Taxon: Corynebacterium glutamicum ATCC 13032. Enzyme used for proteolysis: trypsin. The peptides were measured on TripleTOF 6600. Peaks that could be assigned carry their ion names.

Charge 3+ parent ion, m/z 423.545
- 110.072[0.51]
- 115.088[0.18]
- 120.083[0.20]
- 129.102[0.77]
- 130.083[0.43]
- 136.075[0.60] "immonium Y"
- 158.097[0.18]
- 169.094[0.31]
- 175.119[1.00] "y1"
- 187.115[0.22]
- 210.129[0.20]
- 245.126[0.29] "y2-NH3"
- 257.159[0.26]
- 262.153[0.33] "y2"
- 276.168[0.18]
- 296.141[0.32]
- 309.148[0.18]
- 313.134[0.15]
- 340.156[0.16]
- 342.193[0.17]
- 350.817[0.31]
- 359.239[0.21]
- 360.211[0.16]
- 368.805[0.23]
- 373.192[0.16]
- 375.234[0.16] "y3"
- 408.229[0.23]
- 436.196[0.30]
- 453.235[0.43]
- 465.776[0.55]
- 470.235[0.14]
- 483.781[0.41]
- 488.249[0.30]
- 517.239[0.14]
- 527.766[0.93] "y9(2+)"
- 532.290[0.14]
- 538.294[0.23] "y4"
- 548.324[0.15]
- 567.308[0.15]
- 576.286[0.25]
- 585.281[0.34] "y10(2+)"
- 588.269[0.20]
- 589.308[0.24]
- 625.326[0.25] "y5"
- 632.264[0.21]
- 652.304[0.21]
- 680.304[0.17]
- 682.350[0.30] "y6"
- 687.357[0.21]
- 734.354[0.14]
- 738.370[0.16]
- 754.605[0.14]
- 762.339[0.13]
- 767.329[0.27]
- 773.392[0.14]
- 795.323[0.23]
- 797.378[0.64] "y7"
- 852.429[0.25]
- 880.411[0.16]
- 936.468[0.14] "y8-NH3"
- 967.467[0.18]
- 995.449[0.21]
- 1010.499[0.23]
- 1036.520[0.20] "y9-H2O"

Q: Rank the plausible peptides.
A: VDTRDGSYLSR
Certainty: firm

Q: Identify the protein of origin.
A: Elongation factor P (efp, Q45288), residues 174 to 184.

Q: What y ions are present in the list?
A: y1, y2, y3, y4, y5, y6, y7, y9 and y10.